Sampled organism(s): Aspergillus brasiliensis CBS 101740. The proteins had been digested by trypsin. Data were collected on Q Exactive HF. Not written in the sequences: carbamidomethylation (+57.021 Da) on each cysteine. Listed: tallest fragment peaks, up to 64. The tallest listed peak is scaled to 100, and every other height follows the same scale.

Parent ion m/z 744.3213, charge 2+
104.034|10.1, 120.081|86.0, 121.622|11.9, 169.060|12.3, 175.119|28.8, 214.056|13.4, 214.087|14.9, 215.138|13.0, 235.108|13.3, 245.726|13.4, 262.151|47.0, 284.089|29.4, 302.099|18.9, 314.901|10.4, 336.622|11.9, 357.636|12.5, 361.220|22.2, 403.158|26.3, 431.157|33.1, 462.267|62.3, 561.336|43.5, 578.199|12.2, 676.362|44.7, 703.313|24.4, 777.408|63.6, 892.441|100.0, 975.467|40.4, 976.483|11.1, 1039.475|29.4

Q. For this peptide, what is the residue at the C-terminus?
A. That is arginine (R).

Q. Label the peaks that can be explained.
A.
y1	175.119
y2	262.151
y3	361.220
y4	462.267
y5	561.336
y6	676.362
y7	777.408
y8	892.441
y9	1039.475
b3	302.099
b2-H2O	169.060
b3-H2O	284.089
b4-H2O	431.157
immonium F	120.081

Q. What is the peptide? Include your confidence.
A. {"EGDFM[+15.9949]DTDVTVSR": "99%"}

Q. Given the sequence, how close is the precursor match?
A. The calculated m/z is 744.3196, so the error is +2.3 ppm.

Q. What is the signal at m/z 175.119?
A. Assignment for m/z 175.119: y1, i.e. the last residue (R), charge 1+.

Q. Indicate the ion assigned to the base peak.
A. What appears at m/z 892.441 is y8, namely the last 8 residues (DTDVTVSR), charge 1+.